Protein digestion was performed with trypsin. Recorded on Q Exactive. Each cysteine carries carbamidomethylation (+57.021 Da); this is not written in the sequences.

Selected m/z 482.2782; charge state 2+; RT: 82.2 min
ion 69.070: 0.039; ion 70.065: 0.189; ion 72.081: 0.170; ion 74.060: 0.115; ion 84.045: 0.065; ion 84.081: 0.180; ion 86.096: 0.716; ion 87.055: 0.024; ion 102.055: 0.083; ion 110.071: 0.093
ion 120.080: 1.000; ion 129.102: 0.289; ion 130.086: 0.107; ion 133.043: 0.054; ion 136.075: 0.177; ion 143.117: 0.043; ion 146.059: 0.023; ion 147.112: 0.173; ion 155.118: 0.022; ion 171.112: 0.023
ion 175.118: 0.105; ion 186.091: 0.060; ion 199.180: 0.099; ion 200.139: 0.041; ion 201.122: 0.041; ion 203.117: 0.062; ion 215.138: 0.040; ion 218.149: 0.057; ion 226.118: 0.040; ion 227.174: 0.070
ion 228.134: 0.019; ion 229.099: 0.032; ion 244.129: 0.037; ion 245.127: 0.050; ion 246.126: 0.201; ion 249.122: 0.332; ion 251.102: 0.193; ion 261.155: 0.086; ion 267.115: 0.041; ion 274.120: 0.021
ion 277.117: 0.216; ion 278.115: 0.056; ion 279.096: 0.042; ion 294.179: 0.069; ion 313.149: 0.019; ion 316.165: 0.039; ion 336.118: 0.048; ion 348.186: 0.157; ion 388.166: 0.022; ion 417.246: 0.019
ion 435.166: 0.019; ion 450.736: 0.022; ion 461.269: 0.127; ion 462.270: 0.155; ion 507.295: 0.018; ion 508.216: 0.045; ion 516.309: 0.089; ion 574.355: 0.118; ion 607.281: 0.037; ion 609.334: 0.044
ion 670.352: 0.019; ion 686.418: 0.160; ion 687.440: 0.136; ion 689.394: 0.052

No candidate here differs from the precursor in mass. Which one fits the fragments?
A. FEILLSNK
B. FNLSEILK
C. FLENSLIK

Choice A (FEILLSNK).

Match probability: 0.99
Interpreted peaks:
| m/z | ion |
|---|---|
| 147.112 | y1 |
| 261.155 | y2 |
| 348.186 | y3 |
| 461.269 | y4 |
| 574.355 | y5 |
| 687.440 | y6 |
| 277.117 | b2 |
| 129.102 | y1-H2O |
| 130.086 | y1-NH3 |
| 244.129 | y2-NH3 |
| 249.122 | a2 |
| 199.180 | int IL-CO |
| 201.122 | int LS |
| 227.174 | int IL |
| 84.045 | imm(E-H2O) |
| 84.081 | imm(K-NH3) |
| 86.096 | imm(L/I) |
| 87.055 | imm(N) |
| 102.055 | imm(E) |
| 120.080 | imm(F) |